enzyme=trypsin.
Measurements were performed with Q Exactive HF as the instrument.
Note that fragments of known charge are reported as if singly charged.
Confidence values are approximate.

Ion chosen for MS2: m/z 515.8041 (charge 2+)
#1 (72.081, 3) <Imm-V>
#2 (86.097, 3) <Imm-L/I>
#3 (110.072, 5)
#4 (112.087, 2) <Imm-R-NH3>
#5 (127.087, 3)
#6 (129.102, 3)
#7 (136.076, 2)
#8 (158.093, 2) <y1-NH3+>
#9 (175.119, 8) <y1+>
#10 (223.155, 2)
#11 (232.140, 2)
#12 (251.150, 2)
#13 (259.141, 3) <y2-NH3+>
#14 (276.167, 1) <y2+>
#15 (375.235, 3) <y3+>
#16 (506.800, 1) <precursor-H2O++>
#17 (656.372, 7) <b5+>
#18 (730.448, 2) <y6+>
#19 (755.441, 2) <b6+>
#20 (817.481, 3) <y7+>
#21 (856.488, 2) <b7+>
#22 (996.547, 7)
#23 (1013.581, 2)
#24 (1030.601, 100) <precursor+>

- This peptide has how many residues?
  Length: 8 residues.

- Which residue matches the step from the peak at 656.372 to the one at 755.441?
  Gap 99.069: valine (V), residue mass 99.068.

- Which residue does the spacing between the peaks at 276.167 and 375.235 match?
  The observed gap, 99.068, agrees with the residue mass of valine (V), 99.068.

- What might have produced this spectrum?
  (cam)-RSLLEVTR 0.85

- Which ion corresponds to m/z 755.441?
  m/z 755.441 represents b6+, namely the first 6 residues (RSLLEV), charge 1+.

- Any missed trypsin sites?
  Yes, 1: after R1.

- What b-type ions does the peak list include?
  b5, b6 and b7.